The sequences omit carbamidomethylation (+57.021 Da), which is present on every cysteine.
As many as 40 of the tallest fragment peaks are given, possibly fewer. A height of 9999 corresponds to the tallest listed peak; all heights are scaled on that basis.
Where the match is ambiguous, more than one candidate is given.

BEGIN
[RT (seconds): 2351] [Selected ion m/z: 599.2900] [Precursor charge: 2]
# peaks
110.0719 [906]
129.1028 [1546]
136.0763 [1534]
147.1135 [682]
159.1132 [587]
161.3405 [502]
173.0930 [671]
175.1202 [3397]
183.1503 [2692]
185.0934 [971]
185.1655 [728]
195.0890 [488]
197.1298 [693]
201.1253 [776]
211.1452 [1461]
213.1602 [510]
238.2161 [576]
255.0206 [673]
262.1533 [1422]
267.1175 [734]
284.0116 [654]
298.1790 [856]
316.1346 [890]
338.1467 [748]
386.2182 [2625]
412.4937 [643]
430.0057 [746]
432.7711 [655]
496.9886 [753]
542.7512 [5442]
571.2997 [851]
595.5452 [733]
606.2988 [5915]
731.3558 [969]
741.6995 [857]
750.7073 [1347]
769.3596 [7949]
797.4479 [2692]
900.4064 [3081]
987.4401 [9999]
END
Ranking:
- LPSMYGYPNR: 0.99
Calculated mass: 1196.5648 Da | Precursor mass error: +0.5 ppm | Intensity explained: 67% | Protein match: Coatomer subunit alpha (COPA, P53621) | Residues: 976-985 | Order not shown by the fragments: G6-Y7, P8-N9
Peaks accounted for: 175.1202 = y1; 386.2182 = y3; 606.2988 = y5; 769.3596 = y6; 900.4064 = y7; 987.4401 = y8; 542.7512 = y9(2+); 211.1452 = b2; 298.1790 = b3; 183.1503 = a2; 185.0934 = internal PS; 316.1346 = internal PSM; 136.0763 = immonium Y

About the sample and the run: Sample species: Homo sapiens. Fragmentation: HCD.